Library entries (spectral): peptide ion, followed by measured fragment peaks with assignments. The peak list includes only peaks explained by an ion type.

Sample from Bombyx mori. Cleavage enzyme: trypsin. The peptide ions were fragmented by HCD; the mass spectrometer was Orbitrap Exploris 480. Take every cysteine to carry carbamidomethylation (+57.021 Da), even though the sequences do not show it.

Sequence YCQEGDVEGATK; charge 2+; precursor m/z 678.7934
776.381;1000 = y8
1016.458;949 = y10-NH3
905.424;908 = y9
324.102;762 = b2
1033.483;663 = y10
376.220;648 = y4
505.263;484 = y5
604.333;418 = y6
248.161;374 = y2
296.107;337 = a2
289.097;287 = internal CQ
1015.472;262 = y10-H2O
588.750;244 = y11-NH3 2+
147.113;227 = y1
508.240;194 = y10-H2O 2+
887.408;192 = y9-H2O
597.260;164 = y11 2+
719.360;163 = y7
1193.517;129 = y11
319.198;129 = y3
418.142;127 = internal CQE
258.110;118 = internal QE
452.160;116 = b3
588.254;114 = y11-H2O 2+
487.252;97 = y5-H2O
230.149;69 = y2-H2O
758.367;69 = y8-H2O
230.115;63 = internal GAT
581.207;58 = b4
430.157;57 = internal QEGD
240.099;45 = internal QE-H2O
Est. probability: 99%